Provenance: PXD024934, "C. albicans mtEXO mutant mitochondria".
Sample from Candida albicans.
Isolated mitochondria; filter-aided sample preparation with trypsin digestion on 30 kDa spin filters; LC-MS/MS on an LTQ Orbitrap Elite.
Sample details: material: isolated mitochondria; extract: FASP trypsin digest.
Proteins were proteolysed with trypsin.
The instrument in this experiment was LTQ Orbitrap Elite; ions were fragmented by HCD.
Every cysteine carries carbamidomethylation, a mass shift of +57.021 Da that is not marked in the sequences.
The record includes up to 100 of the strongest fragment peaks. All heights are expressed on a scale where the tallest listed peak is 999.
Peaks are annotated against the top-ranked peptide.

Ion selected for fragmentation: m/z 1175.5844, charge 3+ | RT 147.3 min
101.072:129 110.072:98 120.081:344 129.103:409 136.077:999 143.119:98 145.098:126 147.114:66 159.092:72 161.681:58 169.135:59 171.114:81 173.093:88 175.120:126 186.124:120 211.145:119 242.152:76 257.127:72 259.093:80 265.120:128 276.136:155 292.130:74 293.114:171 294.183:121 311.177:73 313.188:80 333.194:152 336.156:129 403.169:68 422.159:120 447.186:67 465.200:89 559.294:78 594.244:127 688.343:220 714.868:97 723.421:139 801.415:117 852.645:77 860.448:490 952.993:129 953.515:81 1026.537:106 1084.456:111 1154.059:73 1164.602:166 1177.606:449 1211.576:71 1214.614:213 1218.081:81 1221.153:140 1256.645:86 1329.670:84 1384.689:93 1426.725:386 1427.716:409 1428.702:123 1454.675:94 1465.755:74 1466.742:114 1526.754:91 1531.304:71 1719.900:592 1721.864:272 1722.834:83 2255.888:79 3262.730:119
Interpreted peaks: 175.120 y1, 559.294 y4, 688.343 y5, 801.415 y6, 1214.614 y9, 1329.670 y10, 1426.725 y11, 1719.900 y14, 860.448 y14^2+, 952.993 y16^2+, 1026.537 y17^2+, 1164.602 y19^2+, 1221.153 y20^2+, 1256.645 y21^2+, 1384.689 y23^2+, 173.093 b2, 336.156 b3, 465.200 b4, 594.244 b5, 1084.456 b9, 447.186 b4-H2O, 145.098 a2, 186.124 internal GK, 257.127 internal QQ, 259.093 internal EE, 265.120 internal YE-CO, 292.130 internal YQ, 293.114 internal YE, 294.183 internal PPV, 313.188 internal QAL, 333.194 internal FGK, 422.159 internal YEE, 101.072 immonium Q, 120.081 immonium F, 136.077 immonium Y, 159.092 immonium W, 1427.716 y11 isotope
Likeliest peptide: TAYEEYQQALFQ[Deamidated]FGKPPVPDNWIIEQQQR (85%) or TAYEEYQQALFQFGKPPVPDNWIIEQQQR with an M+1 precursor (10%)
Deamidation and a 13C precursor both add about 1 Da.
PTMs: deamidation on Q12 | Molecular formula: C162H234N40O49 | Backbone bonds with an ion: 18 of 28 | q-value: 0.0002 | Protein match: Uncharacterized protein (CAALFM_C106440CA, A0A1D8PDU6) | Protein's organism: Candida albicans | Residues whose order the peaks leave open: T1-A2, F11-Q12, G14-K15, P16-V18, N21-I23